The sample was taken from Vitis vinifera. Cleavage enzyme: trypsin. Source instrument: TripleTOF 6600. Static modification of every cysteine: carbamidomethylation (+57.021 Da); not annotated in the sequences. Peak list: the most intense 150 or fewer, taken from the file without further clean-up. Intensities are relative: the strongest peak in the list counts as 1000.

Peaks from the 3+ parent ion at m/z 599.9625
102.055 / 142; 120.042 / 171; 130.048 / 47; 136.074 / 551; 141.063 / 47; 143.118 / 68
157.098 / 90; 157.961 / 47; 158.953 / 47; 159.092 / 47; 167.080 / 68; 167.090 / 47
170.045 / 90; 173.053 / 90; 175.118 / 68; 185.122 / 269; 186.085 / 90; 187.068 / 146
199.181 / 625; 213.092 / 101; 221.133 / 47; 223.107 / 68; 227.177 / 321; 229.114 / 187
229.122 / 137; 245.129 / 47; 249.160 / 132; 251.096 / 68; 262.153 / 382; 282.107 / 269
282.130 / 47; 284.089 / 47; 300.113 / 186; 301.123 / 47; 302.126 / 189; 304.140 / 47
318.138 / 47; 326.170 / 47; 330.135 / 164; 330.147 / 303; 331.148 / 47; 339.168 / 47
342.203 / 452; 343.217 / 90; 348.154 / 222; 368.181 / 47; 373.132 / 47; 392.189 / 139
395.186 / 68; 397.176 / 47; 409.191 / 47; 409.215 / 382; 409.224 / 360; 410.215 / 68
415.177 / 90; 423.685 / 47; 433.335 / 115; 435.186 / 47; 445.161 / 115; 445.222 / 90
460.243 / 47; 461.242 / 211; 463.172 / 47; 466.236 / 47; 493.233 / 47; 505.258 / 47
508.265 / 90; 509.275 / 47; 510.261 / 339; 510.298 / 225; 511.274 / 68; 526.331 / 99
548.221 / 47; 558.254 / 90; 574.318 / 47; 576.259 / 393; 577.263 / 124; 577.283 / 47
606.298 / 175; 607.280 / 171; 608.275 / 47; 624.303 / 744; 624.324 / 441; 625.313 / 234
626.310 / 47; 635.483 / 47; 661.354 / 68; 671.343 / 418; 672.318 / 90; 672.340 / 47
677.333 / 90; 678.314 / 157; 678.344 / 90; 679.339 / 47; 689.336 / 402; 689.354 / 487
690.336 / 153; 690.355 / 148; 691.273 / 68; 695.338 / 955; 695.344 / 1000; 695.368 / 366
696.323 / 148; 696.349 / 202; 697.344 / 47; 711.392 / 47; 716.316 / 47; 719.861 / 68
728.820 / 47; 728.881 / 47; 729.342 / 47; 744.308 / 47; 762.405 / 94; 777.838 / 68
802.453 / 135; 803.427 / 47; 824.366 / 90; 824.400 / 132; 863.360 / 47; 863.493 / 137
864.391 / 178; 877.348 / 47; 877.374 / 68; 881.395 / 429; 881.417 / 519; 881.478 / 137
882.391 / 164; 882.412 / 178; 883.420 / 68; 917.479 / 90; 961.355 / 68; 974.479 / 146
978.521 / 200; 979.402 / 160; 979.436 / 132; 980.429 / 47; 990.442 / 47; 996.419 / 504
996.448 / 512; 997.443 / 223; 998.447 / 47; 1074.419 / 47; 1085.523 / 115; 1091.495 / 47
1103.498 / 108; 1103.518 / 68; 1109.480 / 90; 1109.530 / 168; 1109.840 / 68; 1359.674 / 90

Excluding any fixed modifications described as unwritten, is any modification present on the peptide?
Negative.

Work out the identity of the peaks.
175.118: y1 +R
262.153: y2 +S
409.215: y3 +F
510.261: y4 +T
624.303: y5 +N
695.344: y6 +A
824.400: y7 +E
881.417: y8 +G
996.448: y9 +D
1109.530: y10 +L
1359.674: y12 +SY
728.820: y13++ +P
227.177: b2 +IL
342.203: b3 +D
689.354: b6 +PSY
802.453: b7 +L
917.479: b8 +D
974.479: b9 +G
1103.518: b10 +E
245.129: y2-NH3
392.189: y3-NH3
493.233: y4-NH3
606.298: y5-H2O
607.280: y5-NH3
304.140: y5-NH3++
677.333: y6-H2O
678.314: y6-NH3
339.168: y6-H2O++
864.391: y8-NH3
979.402: y9-NH3
1091.495: y10-H2O
719.861: y13-H2O++
777.838: y14-NH3++
508.265: b5-H2O
671.343: b6-H2O
1085.523: b10-H2O
199.181: a2
661.354: a6
173.053: int. DG
186.085: int. AN
213.092: int. DP
229.122: int. LD
326.170: int. LDP
330.147: int. PSY-H2O
348.154: int. PSY
373.132: int. DGEA
461.242: int. PSYL
102.055: E immonium
136.074: Y immonium
331.148: int. PSY-H2O isotope
410.215: y3 isotope
509.275: b5-H2O isotope
608.275: y5-NH3 isotope
625.313: y5 isotope
626.310: y5 2nd isotope
672.340: b6-H2O isotope
690.355: b6 isotope
696.349: y6 isotope
697.344: y6 2nd isotope
882.412: y8 isotope
883.420: y8 2nd isotope
997.443: y9 isotope
998.447: y9 2nd isotope

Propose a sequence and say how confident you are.
ILDPSYLDGEANTFSR
Match probability: 0.99

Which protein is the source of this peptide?
Heparanase-like protein 3 (VITISV_038549, A5C7G0), residues 292 to 307; it is shared, with other genes numbering 3.

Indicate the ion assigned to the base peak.
The signal at m/z 695.344 is annotated y6: the last 6 residues (ANTFSR), charge 1+.

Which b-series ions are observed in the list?
b2, b3, b6, b7, b8, b9 and b10.

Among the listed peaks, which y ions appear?
y1, y2, y3, y4, y5, y6, y7, y8, y9, y10, y12 and y13.